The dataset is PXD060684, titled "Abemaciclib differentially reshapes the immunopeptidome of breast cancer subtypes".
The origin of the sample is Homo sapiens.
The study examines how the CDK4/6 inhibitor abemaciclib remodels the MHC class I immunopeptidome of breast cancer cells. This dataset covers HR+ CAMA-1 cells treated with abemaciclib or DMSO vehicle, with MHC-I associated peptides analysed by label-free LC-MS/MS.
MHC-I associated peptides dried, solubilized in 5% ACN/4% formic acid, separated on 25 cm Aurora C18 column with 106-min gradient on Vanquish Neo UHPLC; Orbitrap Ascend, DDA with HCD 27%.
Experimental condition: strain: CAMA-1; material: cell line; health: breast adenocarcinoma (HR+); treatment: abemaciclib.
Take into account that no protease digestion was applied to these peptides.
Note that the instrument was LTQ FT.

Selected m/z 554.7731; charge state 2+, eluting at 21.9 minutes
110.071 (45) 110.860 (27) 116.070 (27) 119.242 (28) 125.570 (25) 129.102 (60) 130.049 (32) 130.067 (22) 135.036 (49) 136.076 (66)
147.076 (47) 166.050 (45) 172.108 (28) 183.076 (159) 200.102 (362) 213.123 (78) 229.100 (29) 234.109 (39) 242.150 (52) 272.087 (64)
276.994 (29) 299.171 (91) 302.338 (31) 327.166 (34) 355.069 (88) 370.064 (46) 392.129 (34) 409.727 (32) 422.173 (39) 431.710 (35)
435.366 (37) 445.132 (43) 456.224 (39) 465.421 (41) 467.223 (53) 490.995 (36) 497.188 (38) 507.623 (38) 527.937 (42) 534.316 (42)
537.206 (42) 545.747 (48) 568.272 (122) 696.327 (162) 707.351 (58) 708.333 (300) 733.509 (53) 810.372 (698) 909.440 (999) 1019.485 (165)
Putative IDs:
1. AQVNQTERY (confident, 99%)
Modifications: none | Calculated monoisotopic mass: 1107.5309 Da | Intensity explained: 61% | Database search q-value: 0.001 | Neutral mass: 1107.532 Da
Ion assignments: 909.440 = y7+; 810.372 = y6+; 200.102 = b2+; 1019.485 = y8-H2O+; 696.327 = y5+; 183.076 = b2-NH3+; 568.272 = y4+; 299.171 = b3+; 136.076 = immonium Y; 467.223 = y3+; 172.108 = a2+